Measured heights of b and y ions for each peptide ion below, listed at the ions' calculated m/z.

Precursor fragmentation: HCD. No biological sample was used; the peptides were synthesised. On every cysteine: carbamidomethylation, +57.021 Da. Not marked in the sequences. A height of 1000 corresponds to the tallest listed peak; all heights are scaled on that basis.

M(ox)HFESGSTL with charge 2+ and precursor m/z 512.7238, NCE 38
132.10 775 y(1)
233.15 419 y(2)
281.11 20 b(4)(2+)
285.10 1000 b(2)
324.63 20 b(5)(2+)
432.17 572 b(3)
561.21 354 b(4)
648.24 106 b(5)
705.27 178 b(6)
792.30 70 b(7)

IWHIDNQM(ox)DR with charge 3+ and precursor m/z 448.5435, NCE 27
175.12 279 y(1)
283.12 79 y(4)(2+)
290.15 371 y(2)
300.17 134 b(2)
333.17 170 b(5)(2+)
340.15 40 y(5)(2+)
390.20 137 b(6)(2+)
437.23 494 b(3)
454.22 50 b(7)(2+)
522.73 448 y(8)(2+)
550.31 72 b(4)
565.24 214 y(4)
615.77 1000 y(9)(2+)
665.34 194 b(5)
679.28 151 y(5)
779.38 252 b(6)
794.31 251 y(6)
907.39 317 y(7)

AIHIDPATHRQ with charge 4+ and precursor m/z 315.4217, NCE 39
147.08 123 y(1)
220.62 311 y(3)(2+)
271.15 121 y(4)(2+)
303.18 558 y(2)
306.66 71 y(5)(2+)
322.19 280 b(3)
324.18 26 b(6)(2+)
355.19 178 y(6)(2+)
440.24 888 y(3)
541.28 1000 y(4)
550.30 26 b(5)
594.32 197 y(10)(2+)
612.32 710 y(5)
709.37 417 y(6)
824.40 33 y(7)

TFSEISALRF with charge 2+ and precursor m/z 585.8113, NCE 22
166.09 741 y(1)
249.12 529 b(2)
322.19 59 y(2)
336.16 88 b(3)
435.27 44 y(3)
465.20 129 b(4)
503.27 297 b(9)(2+)
506.31 82 y(4)
535.29 45 y(9)(2+)
578.28 111 b(5)
593.34 618 y(5)
706.42 321 y(6)
835.47 166 y(7)
922.50 1000 y(8)
1005.54 120 b(9)

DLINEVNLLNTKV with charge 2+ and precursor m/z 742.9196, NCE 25
118.09 8 y(1)
229.12 1000 b(2)
246.18 239 y(2)
342.20 403 b(3)
347.23 247 y(3)
456.25 179 b(4)
461.27 642 y(4)
572.32 65 y(10)(2+)
574.36 336 y(5)
585.29 328 b(5)
628.86 318 y(11)(2+)
684.36 156 b(6)
687.44 147 y(6)
798.40 60 b(7)
801.48 546 y(7)
900.55 482 y(8)
911.48 205 b(8)
1024.57 107 b(9)
1029.59 276 y(9)
1138.61 25 b(10)
1143.64 914 y(10)
1239.66 87 b(11)
1256.72 125 y(11)

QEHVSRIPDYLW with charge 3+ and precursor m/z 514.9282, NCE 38
205.10 1000 y(1)
258.11 44 b(2)
318.18 63 y(2)
369.19 52 b(6)(2+)
395.17 162 b(3)
425.73 54 b(7)(2+)
474.26 30 b(8)(2+)
494.24 34 b(4)
531.77 404 b(9)(2+)
613.30 78 b(10)(2+)
737.37 91 b(6)
850.45 77 b(7)
1062.53 737 b(9)
1225.60 159 b(10)